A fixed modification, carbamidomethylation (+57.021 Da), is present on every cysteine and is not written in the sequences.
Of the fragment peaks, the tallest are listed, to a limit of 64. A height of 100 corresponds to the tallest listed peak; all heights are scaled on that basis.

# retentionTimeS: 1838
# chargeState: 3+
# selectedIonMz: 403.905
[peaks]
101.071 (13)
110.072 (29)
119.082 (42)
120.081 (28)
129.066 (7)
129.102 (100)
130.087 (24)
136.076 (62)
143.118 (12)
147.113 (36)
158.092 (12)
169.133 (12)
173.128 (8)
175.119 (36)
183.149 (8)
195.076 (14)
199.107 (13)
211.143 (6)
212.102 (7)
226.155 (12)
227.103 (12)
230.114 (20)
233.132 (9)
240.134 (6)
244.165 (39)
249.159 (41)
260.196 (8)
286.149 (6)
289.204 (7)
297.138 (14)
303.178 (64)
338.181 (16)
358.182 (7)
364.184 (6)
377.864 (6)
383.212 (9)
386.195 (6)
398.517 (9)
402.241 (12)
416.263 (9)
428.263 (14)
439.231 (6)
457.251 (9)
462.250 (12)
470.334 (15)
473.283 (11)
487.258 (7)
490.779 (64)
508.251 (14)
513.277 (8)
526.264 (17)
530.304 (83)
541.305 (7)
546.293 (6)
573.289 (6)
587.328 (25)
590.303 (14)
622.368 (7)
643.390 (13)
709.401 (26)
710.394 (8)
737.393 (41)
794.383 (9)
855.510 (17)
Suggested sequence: KPEPCKPILK
Reliability: 90%
Elemental formula: C55H96N14O14S
Calculated monoisotopic mass: 1208.6951 Da
Matched intensity: 19%
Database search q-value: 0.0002
What each peak is: y1-H2O (129.10) | y1 (147.11) | y1-NH3 (130.09) | y7 (855.51) | y4 (470.33) | y7^2 (428.26) | b2 (226.16) | y2 (260.20) | y9^2 (541.31)
Probably co-isolated: TVHTSPGGGLGAR, charge 3, m/z 403.88; its peaks: y1 (175.12) | y3 (303.18) | b3 (338.18) | y4 (416.26) | b4 (439.23) | y5 (473.28) | b5 (526.26) | y6 (530.30) | y7 (587.33) | b9 (794.38)

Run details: Source organism: Mus musculus. Sample details: genotype: wild type; material: forebrain; extract: integral membrane fraction (carbonate-extracted); time: adult. Protein cleavage by trypsin.